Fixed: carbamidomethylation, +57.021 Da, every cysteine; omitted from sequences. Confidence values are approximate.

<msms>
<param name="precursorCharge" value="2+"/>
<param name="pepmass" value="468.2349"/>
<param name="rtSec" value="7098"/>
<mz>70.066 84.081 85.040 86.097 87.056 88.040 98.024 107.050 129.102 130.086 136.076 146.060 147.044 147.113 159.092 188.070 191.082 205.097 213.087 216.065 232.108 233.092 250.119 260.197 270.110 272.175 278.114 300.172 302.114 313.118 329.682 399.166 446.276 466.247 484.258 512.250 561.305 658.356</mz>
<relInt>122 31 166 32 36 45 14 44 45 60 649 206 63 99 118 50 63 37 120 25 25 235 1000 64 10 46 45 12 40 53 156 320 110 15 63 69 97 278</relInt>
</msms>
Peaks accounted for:
ion	m/z
y1 +K	147.113
y2 +I	260.197
y3 +W	446.276
y4 +D	561.305
y5 +P	658.356
y5^2	329.682
b2 +NY	278.114
y1-H2O	129.102
y1-NH3	130.086
a1	87.056
a2	250.119
int(PD)	213.087
int(WI-CO)	272.175
int(WI)	300.172
int(DW)	302.114
int(PDW)	399.166
int(PDWI)	512.250
imm(P)	70.066
imm(K-NH3)	84.081
imm(L/I)	86.097
imm(D)	88.040
imm(Y)	136.076
imm(W)	159.092
Top hit: NYPDWIK
Reliability: probable, 90%
Close rivals: NYPDWLK, unlikely, 5%
Mass alone cannot separate the I and L versions.
Modified residues: none | Elemental formula: C45H62N10O12 | Error: +0.4 ppm | Measured neutral mass: 934.455 Da

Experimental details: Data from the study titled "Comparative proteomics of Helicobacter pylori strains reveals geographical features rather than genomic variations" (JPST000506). Sample conditions: organism: Helicobacter pylori. The proteins had been digested by trypsin.